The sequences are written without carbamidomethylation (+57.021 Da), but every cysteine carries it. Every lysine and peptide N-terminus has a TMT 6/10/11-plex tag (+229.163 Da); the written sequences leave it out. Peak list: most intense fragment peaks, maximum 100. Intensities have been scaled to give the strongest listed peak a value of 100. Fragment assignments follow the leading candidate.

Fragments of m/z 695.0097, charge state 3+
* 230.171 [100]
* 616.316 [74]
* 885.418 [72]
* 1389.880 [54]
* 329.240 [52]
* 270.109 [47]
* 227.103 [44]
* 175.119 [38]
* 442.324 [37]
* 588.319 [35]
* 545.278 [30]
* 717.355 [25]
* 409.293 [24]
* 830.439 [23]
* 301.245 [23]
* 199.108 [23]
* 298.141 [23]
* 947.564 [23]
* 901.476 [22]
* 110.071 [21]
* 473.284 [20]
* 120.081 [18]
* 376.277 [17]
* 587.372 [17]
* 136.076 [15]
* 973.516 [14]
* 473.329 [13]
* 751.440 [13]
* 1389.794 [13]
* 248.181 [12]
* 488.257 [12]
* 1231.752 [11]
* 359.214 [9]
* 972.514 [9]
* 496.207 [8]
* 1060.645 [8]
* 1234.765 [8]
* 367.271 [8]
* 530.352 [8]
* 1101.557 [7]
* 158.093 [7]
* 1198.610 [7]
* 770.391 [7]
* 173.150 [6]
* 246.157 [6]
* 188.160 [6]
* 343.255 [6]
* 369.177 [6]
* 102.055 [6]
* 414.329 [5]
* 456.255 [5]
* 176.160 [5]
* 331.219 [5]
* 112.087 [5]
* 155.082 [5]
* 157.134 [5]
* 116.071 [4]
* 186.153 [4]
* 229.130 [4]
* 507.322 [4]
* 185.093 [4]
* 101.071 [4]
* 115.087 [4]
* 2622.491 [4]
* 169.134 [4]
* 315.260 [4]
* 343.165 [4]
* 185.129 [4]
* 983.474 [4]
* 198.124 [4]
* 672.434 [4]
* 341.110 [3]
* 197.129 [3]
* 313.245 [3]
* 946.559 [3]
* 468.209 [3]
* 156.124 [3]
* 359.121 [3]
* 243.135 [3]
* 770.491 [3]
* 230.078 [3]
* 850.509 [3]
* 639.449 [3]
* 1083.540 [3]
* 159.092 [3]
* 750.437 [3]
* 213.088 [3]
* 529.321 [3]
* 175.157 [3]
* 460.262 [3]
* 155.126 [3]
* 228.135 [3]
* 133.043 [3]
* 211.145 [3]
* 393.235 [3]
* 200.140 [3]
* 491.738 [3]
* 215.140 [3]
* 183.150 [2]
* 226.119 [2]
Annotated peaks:
175.12: y1 +R
246.16: y2 +A
473.28: y4 +NL
717.36: y6 +ED
830.44: y7 +L
901.48: y8 +A
972.51: y9 +A
1101.56: y10 +E
1198.61: y11 +P
359.21: b1 +E
488.26: b2 +E
545.28: b3 +G
616.32: b4 +A
770.39: b6 +PG
885.42: b7 +D
158.09: y1-NH3
229.13: y2-NH3
456.26: y4-NH3
1083.54: y10-H2O
331.22: a1
460.26: a2
588.32: a4
226.12: internal GAP
270.11: internal PGD
298.14: internal PEA
341.11: internal EDN-H2O
343.17: internal DNL
359.12: internal EDN
369.18: internal PEAA
496.21: internal PGDPE
102.06: imm. E
112.09: imm. R-NH3
230.17: intact tag
Candidate: EEGAPGDPEAALEDNLAR
Probability correct: 99%
Runners-up: -
Modified residues: only the fixed ones; Theoretical neutral mass: 2082.0068 Da; Cleavages seen: 14 of 17; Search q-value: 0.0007; Observed mass: 2082.007 Da

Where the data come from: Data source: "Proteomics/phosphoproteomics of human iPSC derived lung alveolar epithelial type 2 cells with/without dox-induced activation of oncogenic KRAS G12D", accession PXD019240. The origin of the sample is Homo sapiens. The sample: strain: iPSC line with NKX2-1 GFP and SFTPC tdTomato reporters; material: iPSC-derived alveolar epithelial type 2 cells; genotype: doxycycline-inducible KRAS G12D in AAVS1; extract: whole proteome; tmt mix: doxycycline vs vehicle. The sample was digested using trypsin. MS/MS acquired on Q Exactive HF-X. Where isotope peaks gave a fragment's charge, it was converted to its singly charged m/z.